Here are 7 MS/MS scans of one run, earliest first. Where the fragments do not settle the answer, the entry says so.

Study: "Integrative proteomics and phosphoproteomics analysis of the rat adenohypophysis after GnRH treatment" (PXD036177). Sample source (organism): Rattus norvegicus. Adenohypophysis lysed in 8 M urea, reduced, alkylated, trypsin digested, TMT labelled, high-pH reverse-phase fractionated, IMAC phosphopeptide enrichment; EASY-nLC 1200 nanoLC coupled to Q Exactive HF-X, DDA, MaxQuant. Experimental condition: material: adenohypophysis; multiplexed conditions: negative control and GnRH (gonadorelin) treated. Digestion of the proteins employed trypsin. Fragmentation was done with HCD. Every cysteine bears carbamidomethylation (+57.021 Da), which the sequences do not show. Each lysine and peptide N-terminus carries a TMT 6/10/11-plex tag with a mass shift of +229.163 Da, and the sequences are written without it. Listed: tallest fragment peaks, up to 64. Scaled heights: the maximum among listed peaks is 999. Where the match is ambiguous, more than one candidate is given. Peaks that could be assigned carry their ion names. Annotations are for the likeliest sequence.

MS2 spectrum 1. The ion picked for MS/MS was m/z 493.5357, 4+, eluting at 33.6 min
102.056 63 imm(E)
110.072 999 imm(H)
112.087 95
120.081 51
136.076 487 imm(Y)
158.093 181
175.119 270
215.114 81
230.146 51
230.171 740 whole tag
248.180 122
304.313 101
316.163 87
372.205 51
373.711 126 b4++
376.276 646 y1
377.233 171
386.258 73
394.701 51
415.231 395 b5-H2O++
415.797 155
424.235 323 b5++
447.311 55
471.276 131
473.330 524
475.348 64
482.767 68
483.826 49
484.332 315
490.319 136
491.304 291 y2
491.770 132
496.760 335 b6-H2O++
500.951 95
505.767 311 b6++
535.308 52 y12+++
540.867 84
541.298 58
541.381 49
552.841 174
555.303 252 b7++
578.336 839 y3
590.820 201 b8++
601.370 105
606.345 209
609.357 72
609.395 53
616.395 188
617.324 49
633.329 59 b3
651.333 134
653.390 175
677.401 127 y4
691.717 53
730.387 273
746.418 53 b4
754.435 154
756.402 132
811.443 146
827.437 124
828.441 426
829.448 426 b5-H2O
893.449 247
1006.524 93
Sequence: HHEITYVALVSDK at M+1
ID confidence: very strong
Backbone bonds with an ion: 11 of 12

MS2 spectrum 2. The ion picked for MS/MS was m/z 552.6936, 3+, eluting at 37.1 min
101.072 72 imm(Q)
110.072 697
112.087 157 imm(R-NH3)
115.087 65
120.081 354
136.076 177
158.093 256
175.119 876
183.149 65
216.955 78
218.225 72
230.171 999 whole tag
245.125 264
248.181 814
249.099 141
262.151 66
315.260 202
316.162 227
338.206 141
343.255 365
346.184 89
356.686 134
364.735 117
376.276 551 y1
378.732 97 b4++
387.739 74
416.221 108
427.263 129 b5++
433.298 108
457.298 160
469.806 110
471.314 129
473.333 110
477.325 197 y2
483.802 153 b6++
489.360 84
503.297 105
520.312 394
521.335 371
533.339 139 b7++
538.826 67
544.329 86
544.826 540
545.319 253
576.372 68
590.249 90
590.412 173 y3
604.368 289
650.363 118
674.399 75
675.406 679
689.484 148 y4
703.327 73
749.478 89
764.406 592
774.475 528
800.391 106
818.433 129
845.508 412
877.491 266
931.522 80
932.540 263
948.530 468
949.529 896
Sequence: RLQEPIVLTK at M+1
ID confidence: moderate

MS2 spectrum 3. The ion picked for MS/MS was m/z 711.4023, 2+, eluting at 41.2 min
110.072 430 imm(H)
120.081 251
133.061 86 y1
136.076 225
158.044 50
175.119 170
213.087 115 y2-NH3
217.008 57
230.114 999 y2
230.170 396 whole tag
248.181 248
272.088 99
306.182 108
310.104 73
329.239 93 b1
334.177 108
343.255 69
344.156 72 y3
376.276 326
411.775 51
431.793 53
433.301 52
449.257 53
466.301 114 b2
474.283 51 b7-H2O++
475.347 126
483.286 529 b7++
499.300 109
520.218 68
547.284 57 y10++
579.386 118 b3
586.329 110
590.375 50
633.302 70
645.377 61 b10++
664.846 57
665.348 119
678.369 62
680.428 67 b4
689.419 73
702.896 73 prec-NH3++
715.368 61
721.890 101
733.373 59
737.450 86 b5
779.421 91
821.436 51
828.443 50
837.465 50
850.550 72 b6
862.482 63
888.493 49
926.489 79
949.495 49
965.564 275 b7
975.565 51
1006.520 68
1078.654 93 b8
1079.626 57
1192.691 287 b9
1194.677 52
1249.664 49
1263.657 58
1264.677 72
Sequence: VHLTGIDINPN
ID confidence: very strong
Backbone bonds with an ion: 10 of 10; Peptide ends: one end was not made by the enzyme

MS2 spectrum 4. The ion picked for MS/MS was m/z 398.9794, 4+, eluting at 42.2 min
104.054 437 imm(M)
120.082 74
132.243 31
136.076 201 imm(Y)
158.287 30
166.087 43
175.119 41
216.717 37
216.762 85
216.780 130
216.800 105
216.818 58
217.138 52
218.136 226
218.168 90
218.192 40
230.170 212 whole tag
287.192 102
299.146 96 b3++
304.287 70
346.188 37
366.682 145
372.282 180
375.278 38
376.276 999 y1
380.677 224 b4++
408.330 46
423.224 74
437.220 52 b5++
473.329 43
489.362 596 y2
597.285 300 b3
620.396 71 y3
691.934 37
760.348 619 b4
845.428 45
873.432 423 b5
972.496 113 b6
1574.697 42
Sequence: HDDYLVMLK at M+1
ID confidence: very strong
Backbone bonds with an ion: 6 of 8

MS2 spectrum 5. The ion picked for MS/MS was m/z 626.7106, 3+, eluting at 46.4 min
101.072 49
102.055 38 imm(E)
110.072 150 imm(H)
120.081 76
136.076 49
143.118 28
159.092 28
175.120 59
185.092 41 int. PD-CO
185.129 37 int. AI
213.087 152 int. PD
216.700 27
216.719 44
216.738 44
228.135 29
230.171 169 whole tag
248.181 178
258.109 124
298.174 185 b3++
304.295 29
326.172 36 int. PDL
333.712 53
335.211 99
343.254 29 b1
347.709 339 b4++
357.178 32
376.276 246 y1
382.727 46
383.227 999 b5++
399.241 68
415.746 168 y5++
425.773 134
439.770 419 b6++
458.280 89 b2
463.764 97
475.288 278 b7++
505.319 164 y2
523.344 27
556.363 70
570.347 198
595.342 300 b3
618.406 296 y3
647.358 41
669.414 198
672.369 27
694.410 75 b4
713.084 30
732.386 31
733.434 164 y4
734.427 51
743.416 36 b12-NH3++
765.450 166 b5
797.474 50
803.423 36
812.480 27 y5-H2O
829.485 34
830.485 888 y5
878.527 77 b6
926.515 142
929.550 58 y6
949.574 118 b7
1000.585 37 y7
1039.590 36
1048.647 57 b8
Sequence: LN(+0.98)HVAIAVPDLEK
ID confidence: very strong
Backbone bonds with an ion: 12 of 12

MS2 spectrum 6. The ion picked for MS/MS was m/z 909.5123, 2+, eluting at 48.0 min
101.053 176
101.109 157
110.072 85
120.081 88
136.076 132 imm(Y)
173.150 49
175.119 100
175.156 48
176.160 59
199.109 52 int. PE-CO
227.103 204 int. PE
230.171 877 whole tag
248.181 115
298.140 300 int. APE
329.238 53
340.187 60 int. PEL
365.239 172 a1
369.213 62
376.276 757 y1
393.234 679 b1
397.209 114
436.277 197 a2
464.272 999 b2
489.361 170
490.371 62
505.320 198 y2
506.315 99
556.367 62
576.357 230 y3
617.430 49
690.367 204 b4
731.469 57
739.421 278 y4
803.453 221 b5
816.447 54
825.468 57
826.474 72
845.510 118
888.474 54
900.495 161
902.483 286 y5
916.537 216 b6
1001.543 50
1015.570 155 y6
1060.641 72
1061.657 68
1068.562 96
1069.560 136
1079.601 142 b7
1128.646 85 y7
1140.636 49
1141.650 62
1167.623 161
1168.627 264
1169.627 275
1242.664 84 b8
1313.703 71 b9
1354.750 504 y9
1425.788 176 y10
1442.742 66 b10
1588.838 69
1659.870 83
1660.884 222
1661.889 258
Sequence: YAPELLYYAEK
ID confidence: very strong
Backbone bonds with an ion: 9 of 10; Peptide ends: one end was not made by the enzyme

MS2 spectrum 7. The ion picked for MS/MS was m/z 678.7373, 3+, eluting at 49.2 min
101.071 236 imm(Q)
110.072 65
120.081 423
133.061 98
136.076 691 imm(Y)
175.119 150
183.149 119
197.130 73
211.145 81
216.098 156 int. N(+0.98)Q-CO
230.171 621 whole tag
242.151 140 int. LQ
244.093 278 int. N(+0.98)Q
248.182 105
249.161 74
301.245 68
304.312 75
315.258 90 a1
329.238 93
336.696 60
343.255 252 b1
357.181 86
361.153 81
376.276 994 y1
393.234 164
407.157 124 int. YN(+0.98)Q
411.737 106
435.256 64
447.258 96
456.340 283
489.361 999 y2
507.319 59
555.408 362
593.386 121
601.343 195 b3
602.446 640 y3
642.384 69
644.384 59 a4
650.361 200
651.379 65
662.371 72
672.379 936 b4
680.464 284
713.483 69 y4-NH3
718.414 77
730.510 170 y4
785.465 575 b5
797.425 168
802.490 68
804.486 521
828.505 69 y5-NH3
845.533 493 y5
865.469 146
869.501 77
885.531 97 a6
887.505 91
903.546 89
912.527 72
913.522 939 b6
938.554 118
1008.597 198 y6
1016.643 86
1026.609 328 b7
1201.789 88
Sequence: IEEALQLYN(+0.98)QIIK
ID confidence: strong
Backbone bonds with an ion: 11 of 12